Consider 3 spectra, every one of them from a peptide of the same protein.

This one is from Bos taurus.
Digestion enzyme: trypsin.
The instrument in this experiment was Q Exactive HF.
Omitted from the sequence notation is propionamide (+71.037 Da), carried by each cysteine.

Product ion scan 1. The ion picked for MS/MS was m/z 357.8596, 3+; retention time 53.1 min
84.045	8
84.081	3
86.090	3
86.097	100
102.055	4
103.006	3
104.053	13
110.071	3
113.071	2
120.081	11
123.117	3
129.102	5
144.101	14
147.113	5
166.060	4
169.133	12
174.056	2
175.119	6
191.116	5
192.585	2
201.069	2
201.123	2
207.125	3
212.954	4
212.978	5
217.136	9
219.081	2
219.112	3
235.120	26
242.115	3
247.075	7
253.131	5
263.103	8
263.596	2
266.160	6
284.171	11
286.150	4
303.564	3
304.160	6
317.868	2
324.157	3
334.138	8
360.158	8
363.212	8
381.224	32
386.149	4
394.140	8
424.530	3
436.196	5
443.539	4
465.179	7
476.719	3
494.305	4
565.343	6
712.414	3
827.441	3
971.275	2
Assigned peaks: Imm-L/I (86.097) | y3 (381.224) | PH internal (235.120) | Imm-M (104.053) | Imm-F (120.081) | y2 (284.171) | a2 (217.136) | DFA internal (334.138) | b3 (360.158) | y3-18 (363.212) | MDF internal (394.140) | DF internal (263.103) | MD internal (247.075) | MDFA internal (465.179) | y2-18 (266.160) | y5 (565.343) | y1 (147.113) | y3^2+ (191.116) | y1-18 (129.102) | y4 (494.305) | Imm-K-17 (84.081) | Imm-H (110.071) | y6 (712.414) | PH-28 internal (207.125) | FA internal (219.112) | y7 (827.441) | MD-28 internal (219.081)
Suggested sequence: IMDFAIPHK
P(correct): 0.99
Other contenders: none

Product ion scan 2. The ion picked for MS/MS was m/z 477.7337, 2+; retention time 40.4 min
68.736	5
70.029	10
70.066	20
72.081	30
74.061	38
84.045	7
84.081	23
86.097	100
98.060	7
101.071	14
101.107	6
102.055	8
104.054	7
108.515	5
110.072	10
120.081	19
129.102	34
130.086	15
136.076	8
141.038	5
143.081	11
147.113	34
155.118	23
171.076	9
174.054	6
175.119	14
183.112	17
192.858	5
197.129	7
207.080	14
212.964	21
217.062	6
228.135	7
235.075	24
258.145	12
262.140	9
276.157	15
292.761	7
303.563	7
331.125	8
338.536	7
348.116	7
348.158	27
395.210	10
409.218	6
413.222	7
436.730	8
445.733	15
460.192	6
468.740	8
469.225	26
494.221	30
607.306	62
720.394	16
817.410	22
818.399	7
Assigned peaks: Imm-L/I (86.097) | y4 (607.306) | y1 (147.113) | y1-18 (129.102) | y3 (494.221) | b3 (348.158) | precursor-17^2+ (469.225) | b2 (235.075) | Imm-K-17 (84.081) | y5 (720.394) | y1-17 (130.086) | y2 (276.157) | precursor-64^2+ (445.733) | a2 (207.080) | y2-18 (258.145) | y6-18^2+ (395.210) | b2-64 (171.076) | Imm-E (102.055) | W[+31.9898]E internal (348.116) | Imm-M (104.054) | Imm-E-18 (84.045) | b2-18 (217.062) | Imm-K (101.107)
Suggested sequence: M[+15.9949]SIIW[+31.9898]EK
P(correct): 0.90
Other contenders: none

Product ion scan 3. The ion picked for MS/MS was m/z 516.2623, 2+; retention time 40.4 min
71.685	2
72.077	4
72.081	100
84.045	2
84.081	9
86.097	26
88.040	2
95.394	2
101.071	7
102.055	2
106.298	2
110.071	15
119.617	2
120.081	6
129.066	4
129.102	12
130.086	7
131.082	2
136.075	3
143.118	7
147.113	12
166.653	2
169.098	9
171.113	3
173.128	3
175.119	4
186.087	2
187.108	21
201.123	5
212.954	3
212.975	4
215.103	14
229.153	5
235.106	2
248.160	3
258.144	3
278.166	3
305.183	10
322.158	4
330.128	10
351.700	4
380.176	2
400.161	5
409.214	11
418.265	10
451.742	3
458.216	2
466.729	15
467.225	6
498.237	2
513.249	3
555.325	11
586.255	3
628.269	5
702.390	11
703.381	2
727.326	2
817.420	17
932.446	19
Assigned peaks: Imm-V (72.081) | Imm-L/I (86.097) | a2 (187.108) | y8 (932.446) | y7 (817.420) | y8^2+ (466.729) | Imm-H (110.071) | b2 (215.103) | y1 (147.113) | y1-18 (129.102) | y5 (555.325) | y6 (702.390) | y7^2+ (409.214) | y4 (418.265) | y3 (305.183) | b3 (330.128) | Imm-K-17 (84.081) | y1-17 (130.086) | LG-28 internal (143.118) | Imm-F (120.081) | DFH internal (400.161) | y4-17^2+ (201.123) | y6^2+ (351.700) | y2 (248.160) | y5^2+ (278.166) | DFHL internal (513.249) | LG internal (171.113) | y8-17^2+ (458.216) | Imm-D (88.040)
Suggested sequence: VDDFHLGTK
P(correct): 0.99
Other contenders: none

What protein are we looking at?
Dihydropyrimidinase (DPYS, E1BFN6).

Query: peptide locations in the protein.
VDDFHLGTK (117-125), IMDFAIPHK (135-143), MSIIWEK (393-399).

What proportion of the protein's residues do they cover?
The protein has 553 residues and they cover 25 of them (5%).